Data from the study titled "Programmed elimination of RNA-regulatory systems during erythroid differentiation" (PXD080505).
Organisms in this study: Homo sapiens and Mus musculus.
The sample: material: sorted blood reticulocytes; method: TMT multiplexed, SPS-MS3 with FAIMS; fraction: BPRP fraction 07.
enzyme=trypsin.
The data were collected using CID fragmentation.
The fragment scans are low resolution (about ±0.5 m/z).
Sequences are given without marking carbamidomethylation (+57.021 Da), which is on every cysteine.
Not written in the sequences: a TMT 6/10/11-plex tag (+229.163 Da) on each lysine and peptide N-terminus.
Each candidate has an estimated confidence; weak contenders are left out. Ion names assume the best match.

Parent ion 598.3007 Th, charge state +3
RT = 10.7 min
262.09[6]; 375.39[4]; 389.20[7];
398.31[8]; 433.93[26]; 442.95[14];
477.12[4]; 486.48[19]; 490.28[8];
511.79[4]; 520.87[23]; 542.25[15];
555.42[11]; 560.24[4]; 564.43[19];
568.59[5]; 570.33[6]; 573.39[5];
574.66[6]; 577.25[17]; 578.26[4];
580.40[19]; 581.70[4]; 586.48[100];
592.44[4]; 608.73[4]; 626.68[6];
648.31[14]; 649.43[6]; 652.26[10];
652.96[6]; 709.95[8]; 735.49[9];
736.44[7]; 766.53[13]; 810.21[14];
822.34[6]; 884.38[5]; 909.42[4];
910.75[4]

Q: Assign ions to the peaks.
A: [(262.09, "y2 +SR"), (490.28, "y4 +DL"), (577.25, "y5 +S"), (648.31, "y6 +A"), (735.49, "y7 +S"), (822.34, "y8 +S"), (909.42, "y9 +S"), (542.25, "b4"), (884.38, "b8"), (442.95, "b8 2+"), (486.48, "b9 2+ +S"), (573.39, "b11 2+ +SS"), (608.73, "b12 2+ +A"), (652.26, "b13 2+ +S"), (709.95, "b14 2+ +D"), (766.53, "b15 2+ +L"), (810.21, "b16 2+ +S"), (560.24, "y5-NH3"), (433.93, "b8-H2O 2+"), (520.87, "b10-H2O 2+"), (564.43, "b11-H2O 2+"), (578.26, "y5 iso1"), (649.43, "y6 iso1")]

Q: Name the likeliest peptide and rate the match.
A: GSPAPSSASSSASDLSR
Confidence: 99%
Other candidates: -

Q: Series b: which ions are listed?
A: b4, b8, b9, b11, b12, b13, b14, b15 and b16.

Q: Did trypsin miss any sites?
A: No missed sites.

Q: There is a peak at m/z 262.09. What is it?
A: m/z 262.09 represents y2, namely the last 2 residues (SR), charge 1+.

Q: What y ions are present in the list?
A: y2, y4, y5, y6, y7, y8 and y9.